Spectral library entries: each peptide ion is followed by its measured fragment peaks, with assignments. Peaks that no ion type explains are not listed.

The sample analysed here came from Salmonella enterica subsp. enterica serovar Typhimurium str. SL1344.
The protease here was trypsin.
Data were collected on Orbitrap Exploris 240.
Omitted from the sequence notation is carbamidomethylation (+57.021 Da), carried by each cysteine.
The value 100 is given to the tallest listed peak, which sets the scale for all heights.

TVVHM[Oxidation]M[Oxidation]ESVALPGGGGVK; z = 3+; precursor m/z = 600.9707
```text
[129.103,3] (y1-H2O);
[147.112,2] (y1);
[173.128,13] (a2);
[201.124,5] (b2);
[212.103,2] (int(PGG));
[303.205,2] (y3);
[326.146,5] (int(PGGGG));
[417.244,3] (y5);
[430.688,2] (b7++);
[474.199,5] (b8++);
[474.269,7] (y6);
[514.731,4] (b9-H2O++);
[571.319,100] (y7);
[684.401,10] (y8);
[755.439,15] (y9);
[860.365,3] (b7);
[929.387,29] (b8-H2O);
[947.398,9] (b8);
[982.462,3] (b9-CH4SO);
[1028.456,5] (b9-H2O);
[1046.472,4] (b9);
[1053.501,7] (b10-CH4SO);
[1117.495,12] (b10)
```
Certainty: 0.95